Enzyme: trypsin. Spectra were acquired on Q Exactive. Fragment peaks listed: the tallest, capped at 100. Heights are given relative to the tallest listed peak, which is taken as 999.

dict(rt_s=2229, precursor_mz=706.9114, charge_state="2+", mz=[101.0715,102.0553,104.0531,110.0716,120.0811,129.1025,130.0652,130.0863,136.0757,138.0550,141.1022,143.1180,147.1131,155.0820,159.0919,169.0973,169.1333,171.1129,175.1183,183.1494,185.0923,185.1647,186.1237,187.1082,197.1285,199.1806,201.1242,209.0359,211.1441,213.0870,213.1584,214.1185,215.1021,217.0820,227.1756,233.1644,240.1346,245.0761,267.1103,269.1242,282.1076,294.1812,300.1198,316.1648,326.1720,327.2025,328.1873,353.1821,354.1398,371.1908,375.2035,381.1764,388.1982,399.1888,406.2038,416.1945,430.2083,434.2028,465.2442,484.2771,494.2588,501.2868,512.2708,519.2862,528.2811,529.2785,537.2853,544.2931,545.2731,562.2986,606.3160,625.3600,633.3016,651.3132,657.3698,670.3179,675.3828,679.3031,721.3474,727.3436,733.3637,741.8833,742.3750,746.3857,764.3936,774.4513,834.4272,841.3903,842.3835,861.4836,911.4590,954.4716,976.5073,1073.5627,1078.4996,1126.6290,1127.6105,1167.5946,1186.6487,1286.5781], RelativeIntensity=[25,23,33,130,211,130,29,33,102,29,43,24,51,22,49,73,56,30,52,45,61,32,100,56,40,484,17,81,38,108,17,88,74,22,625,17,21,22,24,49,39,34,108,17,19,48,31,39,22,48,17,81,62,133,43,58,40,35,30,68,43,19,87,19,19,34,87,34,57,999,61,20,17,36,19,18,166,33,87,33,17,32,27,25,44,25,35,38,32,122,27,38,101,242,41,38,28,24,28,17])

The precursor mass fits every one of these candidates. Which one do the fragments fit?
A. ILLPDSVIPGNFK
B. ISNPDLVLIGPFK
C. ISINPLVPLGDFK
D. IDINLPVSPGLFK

Candidate A, ILLPDSVIPGNFK. Count the b and y ions that match: 12 for A, 3 for B, 3 for C and 2 for D.

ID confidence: 99%
Peak identities:
120.0811  imm. F
129.1025  y1-H2O
130.0863  y1-NH3
147.1131  y1
155.0820  internal-PG
169.0973  internal-SV-H2O
183.1494  internal-LP-CO
185.0923  internal-PD-CO
185.1647  internal-VI-CO
187.1082  internal-SV
199.1806  a2
211.1441  internal-LP
213.0870  internal-PD
213.1584  internal-VI
227.1756  b2
269.1242  internal-PGN
282.1076  internal-PDS-H2O
294.1812  y2
300.1198  internal-PDS
326.1720  internal-LPD
399.1888  internal-PDSV
416.1945  internal-PGNF
465.2442  y4
512.2708  internal-PDSVI
528.2811  y10-H2O++
537.2853  y10++
545.2731  y5-NH3
562.2986  y5
675.3828  y6
774.4513  y7
861.4836  y8
976.5073  y9
1073.5627  y10
1186.6487  y11